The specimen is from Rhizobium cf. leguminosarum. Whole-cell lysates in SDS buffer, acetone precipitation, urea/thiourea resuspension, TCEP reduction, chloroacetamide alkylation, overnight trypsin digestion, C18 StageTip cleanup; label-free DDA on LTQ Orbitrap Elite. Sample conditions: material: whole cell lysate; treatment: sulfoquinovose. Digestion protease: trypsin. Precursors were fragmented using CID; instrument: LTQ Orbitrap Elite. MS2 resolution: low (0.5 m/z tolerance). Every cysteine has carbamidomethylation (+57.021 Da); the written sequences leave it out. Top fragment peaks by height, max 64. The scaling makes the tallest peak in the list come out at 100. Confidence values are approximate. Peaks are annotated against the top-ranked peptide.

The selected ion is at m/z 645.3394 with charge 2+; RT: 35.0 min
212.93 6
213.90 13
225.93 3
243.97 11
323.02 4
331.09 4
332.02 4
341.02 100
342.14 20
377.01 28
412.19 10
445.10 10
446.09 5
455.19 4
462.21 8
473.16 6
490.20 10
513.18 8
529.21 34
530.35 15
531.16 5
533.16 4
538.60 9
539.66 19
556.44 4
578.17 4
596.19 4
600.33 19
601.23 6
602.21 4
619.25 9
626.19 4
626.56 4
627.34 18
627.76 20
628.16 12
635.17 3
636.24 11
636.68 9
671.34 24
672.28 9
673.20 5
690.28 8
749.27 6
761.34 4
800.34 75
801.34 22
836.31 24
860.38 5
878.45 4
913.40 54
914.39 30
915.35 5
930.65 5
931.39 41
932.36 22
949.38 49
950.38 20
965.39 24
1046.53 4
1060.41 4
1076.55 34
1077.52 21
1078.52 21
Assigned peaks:
m/z 213.90: b2+
m/z 243.97: y2+
m/z 341.02: y3+
m/z 377.01: b3+
m/z 412.19: y4+
m/z 462.21: a4+
m/z 473.16: b4-NH3+
m/z 490.20: b4+
m/z 513.18: y5+
m/z 600.33: y6+
m/z 619.25: b5+
m/z 636.24: p-H2O++
m/z 671.34: y7+
m/z 690.28: b6+
m/z 749.27: a7+
m/z 800.34: y8+
m/z 801.34: y8+ M+1
m/z 860.38: b8-H2O+
m/z 878.45: b8+
m/z 913.40: y9+
m/z 914.39: y9+ M+1
m/z 931.39: b9-H2O+
m/z 949.38: b9+
m/z 950.38: b9+ M+1
m/z 1046.53: b10+
m/z 1076.55: y10+
m/z 1077.52: y10+ M+1
Top hit: VNYIEASTAPPK, 99%
PTMs: none
Mass error: -1.6 ppm
Bond coverage: 9 of 11
Neutral mass: 1288.664 Da
Order not shown by the fragments: V1-N2, P11-K12